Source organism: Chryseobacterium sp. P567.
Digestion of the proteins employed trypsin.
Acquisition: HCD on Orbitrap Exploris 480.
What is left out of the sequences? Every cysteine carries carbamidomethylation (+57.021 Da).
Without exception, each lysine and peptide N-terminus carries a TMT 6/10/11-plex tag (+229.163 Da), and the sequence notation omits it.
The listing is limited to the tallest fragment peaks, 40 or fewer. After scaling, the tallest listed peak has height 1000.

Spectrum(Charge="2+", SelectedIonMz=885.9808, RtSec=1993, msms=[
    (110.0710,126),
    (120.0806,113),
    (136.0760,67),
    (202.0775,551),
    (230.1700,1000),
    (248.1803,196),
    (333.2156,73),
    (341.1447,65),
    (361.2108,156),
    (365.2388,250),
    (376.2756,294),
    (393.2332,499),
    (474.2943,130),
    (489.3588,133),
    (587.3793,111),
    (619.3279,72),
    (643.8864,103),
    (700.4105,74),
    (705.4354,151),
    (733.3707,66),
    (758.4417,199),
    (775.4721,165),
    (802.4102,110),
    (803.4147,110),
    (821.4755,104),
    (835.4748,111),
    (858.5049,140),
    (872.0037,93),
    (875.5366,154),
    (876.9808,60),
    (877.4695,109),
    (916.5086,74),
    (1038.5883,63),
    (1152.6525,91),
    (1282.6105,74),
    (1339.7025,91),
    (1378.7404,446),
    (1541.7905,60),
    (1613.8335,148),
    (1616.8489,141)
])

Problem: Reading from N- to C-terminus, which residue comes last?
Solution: Lysine, i.e. K.

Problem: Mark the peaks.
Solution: {"376.28": "y1 +K", "489.36": "y2 +L", "705.44": "y4 +SE", "875.54": "y6 +GL", "1152.65": "y8 +NY", "1378.74": "y10 +PE", "393.23": "b1 +Y", "619.33": "b3 +PE", "733.37": "b4 +N", "1282.61": "b9", "858.50": "y6-NH3", "365.24": "a1", "876.98": "prec-H2O++", "877.47": "prec-NH3++", "341.14": "int PEN", "136.08": "Y immonium", "230.17": "whole tag"}

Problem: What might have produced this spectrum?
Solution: YPENYGLSELK (very likely, 90%)

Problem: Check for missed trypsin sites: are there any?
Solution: It has none.